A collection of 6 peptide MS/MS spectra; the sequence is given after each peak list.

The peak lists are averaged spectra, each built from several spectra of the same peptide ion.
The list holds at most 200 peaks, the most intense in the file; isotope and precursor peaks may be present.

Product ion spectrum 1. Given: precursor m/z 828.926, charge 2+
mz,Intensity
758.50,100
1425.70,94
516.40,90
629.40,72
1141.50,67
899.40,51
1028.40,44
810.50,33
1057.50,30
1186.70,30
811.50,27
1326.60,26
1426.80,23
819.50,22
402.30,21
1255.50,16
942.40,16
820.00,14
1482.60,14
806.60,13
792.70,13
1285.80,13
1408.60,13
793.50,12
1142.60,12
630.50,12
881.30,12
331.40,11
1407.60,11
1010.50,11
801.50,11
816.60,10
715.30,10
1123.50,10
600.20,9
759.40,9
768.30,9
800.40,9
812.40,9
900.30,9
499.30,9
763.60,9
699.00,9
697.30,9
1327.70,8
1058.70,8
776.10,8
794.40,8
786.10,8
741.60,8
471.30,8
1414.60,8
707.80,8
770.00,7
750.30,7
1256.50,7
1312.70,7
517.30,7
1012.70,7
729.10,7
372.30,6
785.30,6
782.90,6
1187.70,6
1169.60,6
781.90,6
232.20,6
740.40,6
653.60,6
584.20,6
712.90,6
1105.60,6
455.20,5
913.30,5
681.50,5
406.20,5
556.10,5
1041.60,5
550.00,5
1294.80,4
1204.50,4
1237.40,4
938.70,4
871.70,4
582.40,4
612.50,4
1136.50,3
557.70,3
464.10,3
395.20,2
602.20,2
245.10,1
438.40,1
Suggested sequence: LEEVEDLAEINAVGR
Posterior probability: 99%
Chemical formula: C70H117N19O27
Bonds covered: 12 of 14
Interpreted peaks: y2 +GR 232.20, y3 +V 331.40, y4 +A 402.30, y5 +N 516.40, y6 +I 629.40, y7 +E 758.50, y9 +LA 942.40, y10 +D 1057.50, y11 +E 1186.70, y12 +V 1285.80, y13 +E 1414.60, y13^2+ 707.80, b3 +LEE 372.30, b4 +V 471.30, b5 +E 600.20, b6 +D 715.30, b8 +LA 899.40, b9 +E 1028.40, b10 +I 1141.50, b11 +N 1255.50, b12 +A 1326.60, b13 +V 1425.70, b14 +G 1482.60, y5-NH3 499.30, y7-H2O 740.40, y11-NH3 1169.60, y13-H2O^2+ 699.00, b5-H2O 582.40, b6-H2O 697.30, b7-H2O 810.50, b8-H2O 881.30, b9-H2O 1010.50, b10-H2O 1123.50, b13-H2O 1407.60, b13-NH3 1408.60, a7 800.40, precursor-H2O^2+ 820.00, y5 isotope 517.30, y6 isotope 630.50, y7 isotope 759.40, b8 isotope 900.30, y10 isotope 1058.70, b10 isotope 1142.60, y11 isotope 1187.70, b11 isotope 1256.50, b12 isotope 1327.70, b13 isotope 1426.80

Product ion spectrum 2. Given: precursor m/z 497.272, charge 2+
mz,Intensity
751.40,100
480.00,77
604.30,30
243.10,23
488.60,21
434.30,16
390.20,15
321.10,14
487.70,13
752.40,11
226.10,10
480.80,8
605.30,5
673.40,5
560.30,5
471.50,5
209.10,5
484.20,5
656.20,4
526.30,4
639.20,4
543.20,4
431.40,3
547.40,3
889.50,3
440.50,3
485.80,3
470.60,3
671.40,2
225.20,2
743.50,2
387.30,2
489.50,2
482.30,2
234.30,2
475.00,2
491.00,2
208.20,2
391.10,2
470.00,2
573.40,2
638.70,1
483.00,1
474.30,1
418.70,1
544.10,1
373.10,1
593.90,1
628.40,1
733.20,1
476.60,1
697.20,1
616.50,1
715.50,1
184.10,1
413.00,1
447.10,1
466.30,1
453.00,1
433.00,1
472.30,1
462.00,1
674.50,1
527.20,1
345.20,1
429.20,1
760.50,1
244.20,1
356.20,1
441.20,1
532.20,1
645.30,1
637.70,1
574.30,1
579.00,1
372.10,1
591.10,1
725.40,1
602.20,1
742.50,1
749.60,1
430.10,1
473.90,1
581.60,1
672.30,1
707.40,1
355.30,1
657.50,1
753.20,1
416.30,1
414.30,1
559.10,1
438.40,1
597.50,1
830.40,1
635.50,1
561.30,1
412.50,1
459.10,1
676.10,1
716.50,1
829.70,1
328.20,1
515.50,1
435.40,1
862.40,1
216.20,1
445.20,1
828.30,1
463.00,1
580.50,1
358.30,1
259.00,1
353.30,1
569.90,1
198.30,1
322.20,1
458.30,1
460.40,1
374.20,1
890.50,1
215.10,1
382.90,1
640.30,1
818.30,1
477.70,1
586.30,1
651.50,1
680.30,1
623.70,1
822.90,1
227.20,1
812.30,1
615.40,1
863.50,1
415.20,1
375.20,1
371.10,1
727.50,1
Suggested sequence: NQFGIISSK
Posterior probability: 99%
Chemical formula: C44H72N12O14
Bonds covered: 7 of 8
Interpreted peaks: y2 +SK 234.30, y3 +S 321.10, y4 +I 434.30, y5 +I 547.40, y6 +G 604.30, y7 +F 751.40, y8^2+ +Q 440.50, b2 +NQ 243.10, b3 +F 390.20, b5 +GI 560.30, b6 +I 673.40, b2-H2O 225.20, b2-NH3 226.10, b5-NH3 543.20, b7-NH3 743.50, precursor-H2O^2+ 488.60, b3 isotope 391.10, y4 isotope 435.40, b5-NH3 isotope 544.10, b5 isotope 561.30, y6 isotope 605.30, b6 isotope 674.50, y7 isotope 752.40

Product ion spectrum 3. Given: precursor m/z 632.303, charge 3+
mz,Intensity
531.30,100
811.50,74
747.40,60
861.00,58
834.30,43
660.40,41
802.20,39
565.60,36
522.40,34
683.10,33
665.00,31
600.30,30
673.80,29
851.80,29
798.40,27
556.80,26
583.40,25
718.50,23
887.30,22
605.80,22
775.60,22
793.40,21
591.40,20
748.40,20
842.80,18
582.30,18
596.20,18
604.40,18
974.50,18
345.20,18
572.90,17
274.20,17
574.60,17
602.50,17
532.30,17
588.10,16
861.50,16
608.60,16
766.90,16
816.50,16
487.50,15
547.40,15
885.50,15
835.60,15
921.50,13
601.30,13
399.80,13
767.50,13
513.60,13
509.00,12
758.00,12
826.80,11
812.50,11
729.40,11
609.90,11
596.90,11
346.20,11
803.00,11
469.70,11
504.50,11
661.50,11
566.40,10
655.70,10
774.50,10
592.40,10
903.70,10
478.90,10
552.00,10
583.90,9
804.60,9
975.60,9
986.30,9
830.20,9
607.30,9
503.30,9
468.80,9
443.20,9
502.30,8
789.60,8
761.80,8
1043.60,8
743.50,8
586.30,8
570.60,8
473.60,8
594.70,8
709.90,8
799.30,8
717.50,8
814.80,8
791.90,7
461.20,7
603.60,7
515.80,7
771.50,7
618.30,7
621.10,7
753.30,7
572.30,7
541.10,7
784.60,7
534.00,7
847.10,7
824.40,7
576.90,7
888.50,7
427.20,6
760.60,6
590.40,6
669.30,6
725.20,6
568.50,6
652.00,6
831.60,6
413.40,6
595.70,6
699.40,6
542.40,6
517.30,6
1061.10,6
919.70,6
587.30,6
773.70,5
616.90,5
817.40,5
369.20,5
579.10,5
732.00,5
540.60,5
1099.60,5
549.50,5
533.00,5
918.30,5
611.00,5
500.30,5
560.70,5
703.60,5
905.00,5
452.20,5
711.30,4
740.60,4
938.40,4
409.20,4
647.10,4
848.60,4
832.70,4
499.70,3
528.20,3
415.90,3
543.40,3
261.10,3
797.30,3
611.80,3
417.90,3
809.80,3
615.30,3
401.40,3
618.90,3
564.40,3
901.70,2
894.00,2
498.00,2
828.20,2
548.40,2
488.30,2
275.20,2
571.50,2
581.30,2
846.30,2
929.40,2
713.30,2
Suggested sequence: LVTHDYTGSSSSEWAVR
Posterior probability: 99%
Chemical formula: C82H123N23O29
Bonds covered: 10 of 16
Interpreted peaks: y2 +VR 274.20, y3 +A 345.20, y4 +W 531.30, y5 +E 660.40, y6 +S 747.40, y7 +S 834.30, y8 +S 921.50, y11^2+ +TGS 583.90, b6 729.40, b8 +TG 887.30, b9 +S 974.50, b13^2+ 683.10, b15^2+ +WA 811.50, b16^2+ +V 861.00, b10-H2O^2+ 522.40, y4 isotope 532.30, y5 isotope 661.50, y6 isotope 748.40, b9 isotope 975.60

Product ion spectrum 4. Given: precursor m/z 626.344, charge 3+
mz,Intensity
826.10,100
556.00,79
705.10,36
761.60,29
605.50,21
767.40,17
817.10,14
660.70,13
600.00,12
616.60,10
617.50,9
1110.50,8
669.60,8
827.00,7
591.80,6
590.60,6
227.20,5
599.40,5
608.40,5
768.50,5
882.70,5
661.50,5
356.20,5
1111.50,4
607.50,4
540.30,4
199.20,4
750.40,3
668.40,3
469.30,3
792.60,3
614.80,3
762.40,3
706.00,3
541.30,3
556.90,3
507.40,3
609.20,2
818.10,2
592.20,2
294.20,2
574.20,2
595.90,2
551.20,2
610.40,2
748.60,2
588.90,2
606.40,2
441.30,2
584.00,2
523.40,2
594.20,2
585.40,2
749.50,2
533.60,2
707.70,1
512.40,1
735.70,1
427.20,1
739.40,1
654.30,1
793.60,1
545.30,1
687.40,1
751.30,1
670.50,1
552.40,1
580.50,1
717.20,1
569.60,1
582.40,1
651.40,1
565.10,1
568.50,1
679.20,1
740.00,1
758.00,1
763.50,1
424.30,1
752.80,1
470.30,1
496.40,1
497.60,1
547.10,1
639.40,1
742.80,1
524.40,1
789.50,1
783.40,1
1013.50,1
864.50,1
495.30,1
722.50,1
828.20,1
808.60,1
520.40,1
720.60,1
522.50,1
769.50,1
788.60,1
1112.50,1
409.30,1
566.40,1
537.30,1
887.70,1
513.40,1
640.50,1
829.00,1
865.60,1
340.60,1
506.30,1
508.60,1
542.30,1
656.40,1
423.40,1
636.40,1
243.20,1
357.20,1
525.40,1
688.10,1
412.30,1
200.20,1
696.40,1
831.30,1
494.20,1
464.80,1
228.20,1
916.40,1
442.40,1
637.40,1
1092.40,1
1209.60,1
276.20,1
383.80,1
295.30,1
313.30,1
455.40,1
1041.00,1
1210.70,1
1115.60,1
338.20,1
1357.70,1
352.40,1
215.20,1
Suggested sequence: LLEIAQVPPQHVEEFK
Posterior probability: 99%
Chemical formula: C87H137N21O25
Bonds covered: 9 of 15
Interpreted peaks: y2 +FK 294.20, y8^2+ 507.40, y9 +P 1110.50, y9^2+ 556.00, y10^2+ +V 605.50, y11^2+ +Q 669.60, y12^2+ +A 705.10, y13^2+ +I 761.60, y14^2+ +E 826.10, y15^2+ +L 882.70, b2 +LL 227.20, b3 +E 356.20, b4 +I 469.30, b5 +A 540.30, b6 +Q 668.40, b7 +V 767.40, b14^2+ 792.60, y14-H2O^2+ 817.10, b7-NH3 750.40, a2 199.20, y11-H2O^2+ or y11-NH3^2+ 660.70, b3 isotope 357.20, b4 isotope 470.30, b7-NH3 isotope 751.30, b7 isotope 768.50, y9 isotope 1111.50

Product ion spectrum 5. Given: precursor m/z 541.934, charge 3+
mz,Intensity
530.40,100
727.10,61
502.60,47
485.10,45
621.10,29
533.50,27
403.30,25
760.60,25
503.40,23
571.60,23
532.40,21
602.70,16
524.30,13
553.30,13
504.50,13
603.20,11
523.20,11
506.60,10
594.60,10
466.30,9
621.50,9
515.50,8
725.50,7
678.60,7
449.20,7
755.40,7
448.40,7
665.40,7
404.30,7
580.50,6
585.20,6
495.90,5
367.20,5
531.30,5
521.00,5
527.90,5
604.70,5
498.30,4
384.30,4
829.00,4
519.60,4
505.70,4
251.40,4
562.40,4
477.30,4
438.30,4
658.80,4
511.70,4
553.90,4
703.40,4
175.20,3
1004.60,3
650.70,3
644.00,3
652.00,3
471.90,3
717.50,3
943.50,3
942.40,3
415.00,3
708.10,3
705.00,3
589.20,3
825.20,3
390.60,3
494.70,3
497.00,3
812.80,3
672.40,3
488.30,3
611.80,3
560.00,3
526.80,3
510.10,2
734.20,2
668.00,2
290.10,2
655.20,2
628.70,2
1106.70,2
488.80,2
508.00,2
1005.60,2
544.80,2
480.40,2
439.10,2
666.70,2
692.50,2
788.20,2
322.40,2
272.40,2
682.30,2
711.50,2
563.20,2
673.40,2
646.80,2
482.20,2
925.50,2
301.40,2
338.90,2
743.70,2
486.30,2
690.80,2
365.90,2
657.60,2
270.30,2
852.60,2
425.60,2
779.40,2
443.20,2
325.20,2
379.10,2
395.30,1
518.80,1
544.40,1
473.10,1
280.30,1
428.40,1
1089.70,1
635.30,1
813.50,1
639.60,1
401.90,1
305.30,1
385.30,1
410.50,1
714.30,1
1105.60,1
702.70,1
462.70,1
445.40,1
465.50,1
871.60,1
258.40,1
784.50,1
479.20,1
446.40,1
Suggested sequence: NGPDVHPGANYVIDR
Posterior probability: 99%
Chemical formula: C70H106N22O23
Bonds covered: 8 of 14
Interpreted peaks: y1 +R 175.20, y2 +D 290.10, y3 +I 403.30, y5 +YV 665.40, y9 1004.60, y10^2+ +H 571.60, y11^2+ +V 621.10, y13^2+ +PD 727.10, y13^3+ 485.10, b4 384.30, b5-NH3 466.30, b6-NH3 603.20, y9^2+ or y4 502.60, b12-H2O^2+ or b12-NH3^2+ 602.70, b4 isotope 385.30, y3 isotope 404.30, y9 isotope 1005.60

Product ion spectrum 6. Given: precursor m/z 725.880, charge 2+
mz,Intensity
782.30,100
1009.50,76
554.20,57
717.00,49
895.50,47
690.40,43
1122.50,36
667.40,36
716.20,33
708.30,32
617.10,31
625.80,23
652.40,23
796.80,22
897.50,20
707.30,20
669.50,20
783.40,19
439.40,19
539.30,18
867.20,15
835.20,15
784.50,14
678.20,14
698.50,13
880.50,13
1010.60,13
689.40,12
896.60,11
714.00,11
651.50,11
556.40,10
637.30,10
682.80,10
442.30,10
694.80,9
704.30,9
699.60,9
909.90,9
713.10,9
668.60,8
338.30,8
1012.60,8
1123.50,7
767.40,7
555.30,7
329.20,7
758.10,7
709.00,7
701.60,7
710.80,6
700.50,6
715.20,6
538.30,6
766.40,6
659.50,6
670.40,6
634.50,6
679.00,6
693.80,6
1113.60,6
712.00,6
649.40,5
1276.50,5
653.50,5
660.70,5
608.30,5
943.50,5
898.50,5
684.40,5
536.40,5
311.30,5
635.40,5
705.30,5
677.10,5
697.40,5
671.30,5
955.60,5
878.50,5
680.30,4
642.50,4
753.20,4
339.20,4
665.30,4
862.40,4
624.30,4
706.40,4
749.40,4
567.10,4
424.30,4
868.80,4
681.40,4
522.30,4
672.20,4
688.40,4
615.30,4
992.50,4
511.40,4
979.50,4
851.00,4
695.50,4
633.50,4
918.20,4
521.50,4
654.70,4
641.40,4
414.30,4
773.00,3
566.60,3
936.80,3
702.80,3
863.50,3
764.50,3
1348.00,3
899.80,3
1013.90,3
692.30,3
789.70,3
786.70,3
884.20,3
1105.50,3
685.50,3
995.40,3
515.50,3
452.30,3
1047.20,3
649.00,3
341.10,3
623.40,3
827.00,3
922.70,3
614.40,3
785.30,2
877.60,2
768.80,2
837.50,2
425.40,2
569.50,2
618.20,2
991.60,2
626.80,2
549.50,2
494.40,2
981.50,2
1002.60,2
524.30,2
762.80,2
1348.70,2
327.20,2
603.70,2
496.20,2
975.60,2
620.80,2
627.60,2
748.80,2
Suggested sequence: LSQLNLDIDTYR
Posterior probability: 99%
Chemical formula: C63H103N17O22
Bonds covered: 9 of 11
Interpreted peaks: y2 +YR 338.30, y3 +T 439.40, y4 +D 554.20, y5 +I 667.40, y6 +D 782.30, y7 +L 895.50, y8 +N 1009.50, y9 +L 1122.50, y10^2+ +Q 625.80, b3 +LSQ 329.20, b4 +L 442.30, b5 +N 556.40, b8 +LDI 897.50, b9 +D 1012.60, b10 +T 1113.60, b4-H2O 424.30, b5-H2O 538.30, b5-NH3 539.30, b6-H2O 651.50, b6-NH3 652.40, b7-H2O 766.40, b7-NH3 767.40, b8-NH3 880.50, a4 414.30, b6 or y11^2+ 669.50, precursor-H2O^2+ 717.00, y4 isotope 555.30, b6-NH3 isotope 653.50, y5 isotope 668.60, y6 isotope 783.40, y7 isotope 896.60, b8 isotope 898.50, y8 isotope 1010.60, y9 isotope 1123.50

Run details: organism=Schizosaccharomyces pombe. Fragmentation method: CID. Fragments were measured at unit resolution, so match them within 0.5 m/z.